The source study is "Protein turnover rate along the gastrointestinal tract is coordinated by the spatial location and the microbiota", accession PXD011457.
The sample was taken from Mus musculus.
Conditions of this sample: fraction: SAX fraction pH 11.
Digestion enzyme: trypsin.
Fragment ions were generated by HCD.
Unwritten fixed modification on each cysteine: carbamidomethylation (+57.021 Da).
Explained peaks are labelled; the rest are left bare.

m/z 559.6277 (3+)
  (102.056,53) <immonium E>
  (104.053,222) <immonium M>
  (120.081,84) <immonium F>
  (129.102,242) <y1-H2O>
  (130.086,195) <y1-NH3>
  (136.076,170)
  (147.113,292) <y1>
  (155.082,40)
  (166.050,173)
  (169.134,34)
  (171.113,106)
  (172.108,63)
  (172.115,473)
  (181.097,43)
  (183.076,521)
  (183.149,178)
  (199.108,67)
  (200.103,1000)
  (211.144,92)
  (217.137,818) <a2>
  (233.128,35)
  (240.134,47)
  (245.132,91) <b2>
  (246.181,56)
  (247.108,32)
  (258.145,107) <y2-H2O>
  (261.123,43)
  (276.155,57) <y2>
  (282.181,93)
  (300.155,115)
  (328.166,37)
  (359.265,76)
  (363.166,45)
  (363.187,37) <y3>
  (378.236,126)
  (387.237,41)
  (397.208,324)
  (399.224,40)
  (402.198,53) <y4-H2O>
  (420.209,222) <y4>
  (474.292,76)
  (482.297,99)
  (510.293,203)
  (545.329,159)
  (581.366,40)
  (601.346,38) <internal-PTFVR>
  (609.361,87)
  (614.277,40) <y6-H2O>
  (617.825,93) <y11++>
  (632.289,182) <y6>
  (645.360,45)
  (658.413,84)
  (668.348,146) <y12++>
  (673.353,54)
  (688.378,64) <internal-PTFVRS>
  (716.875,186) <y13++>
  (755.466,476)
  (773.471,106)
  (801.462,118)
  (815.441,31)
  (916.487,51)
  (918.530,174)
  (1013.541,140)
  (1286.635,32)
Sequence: MLPTFVRSIPDGSEK (prob. 0.99)
Formula: C74H121N19O23S
Calculated mass: 1675.8603 Da
Precursor mass error: +0.6 ppm
Bond coverage: 8 of 14
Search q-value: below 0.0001
Species: Mus musculus
Neutral mass: 1675.861 Da
Residues the ladder does not order: M1-L2, F5-I9, P10-D11
Another precursor seems to contribute: AQYPIADLVK (2+, m/z 559.32): b2 200.10; y2 246.18; y3 359.27; b3 363.17; y4 474.29; y5 545.33; y6 658.41; y7 755.47; y8 918.53